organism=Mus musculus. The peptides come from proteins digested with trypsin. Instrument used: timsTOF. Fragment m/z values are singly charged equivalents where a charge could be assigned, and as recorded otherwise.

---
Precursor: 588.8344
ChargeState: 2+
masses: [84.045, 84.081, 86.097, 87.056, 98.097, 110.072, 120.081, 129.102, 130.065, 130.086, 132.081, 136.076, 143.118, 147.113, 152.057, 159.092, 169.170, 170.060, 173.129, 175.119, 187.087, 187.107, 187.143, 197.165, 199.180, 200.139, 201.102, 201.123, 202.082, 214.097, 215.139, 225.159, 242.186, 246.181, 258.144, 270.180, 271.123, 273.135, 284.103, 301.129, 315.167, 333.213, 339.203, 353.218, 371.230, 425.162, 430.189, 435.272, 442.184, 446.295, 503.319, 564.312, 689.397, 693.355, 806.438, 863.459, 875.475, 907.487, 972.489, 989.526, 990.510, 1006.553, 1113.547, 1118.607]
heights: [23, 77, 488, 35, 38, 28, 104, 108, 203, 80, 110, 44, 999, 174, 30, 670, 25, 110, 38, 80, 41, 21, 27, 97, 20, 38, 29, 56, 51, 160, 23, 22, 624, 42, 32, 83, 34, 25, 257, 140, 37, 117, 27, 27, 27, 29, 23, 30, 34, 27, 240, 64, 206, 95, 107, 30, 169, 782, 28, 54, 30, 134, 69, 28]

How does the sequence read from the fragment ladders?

With m/z 588.8344 and charge 2+, the precursor has a neutral mass of 1175.654 Da.

Series: y; read from: C-terminus; start: water plus a proton (19.018):
y1 175.119: +156.101 = R
y3 435.272: +260.153 = a gap consistent with F + L/I
y4 564.312: +129.040 = E
y5 693.355: +129.043 = E
y6 806.438: +113.083 = L/I
y7 907.487: +101.049 = T
y8 1006.553: +99.066 = V
Whole peptide (MH+) minus the last y ion: 170.11 = L/I with the terminal +57.02

Reading from the N-terminal end, the b series starts at a proton (1.007):
b2 270.180: +269.173 = a gap consistent with L/I + R
b3 371.230: +101.050 = T

The steps fix (+57.02)-LVTLEE[260.153 Da]R, where a mass stands for residues that they leave open. Each L may be isoleucine.

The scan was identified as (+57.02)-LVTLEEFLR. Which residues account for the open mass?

260.153 = FL (calculated 260.152)
Calculated mass 1175.655 Da; observed 1175.654 Da.

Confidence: fairly confident
Peaks accounted for: [(84.05, "Imm-E-H2O"), (86.10, "Imm-L/I"), (120.08, "Imm-F"), (143.12, "a1"), (173.13, "VT-CO internal"), (175.12, "y1"), (187.14, "TL-CO internal"), (201.12, "VT internal"), (215.14, "TL internal"), (242.19, "a2"), (270.18, "b2"), (353.22, "b3-H2O"), (371.23, "b3"), (435.27, "y3"), (564.31, "y4"), (693.36, "y5"), (806.44, "y6"), (907.49, "y7"), (989.53, "y8-NH3"), (1006.55, "y8")]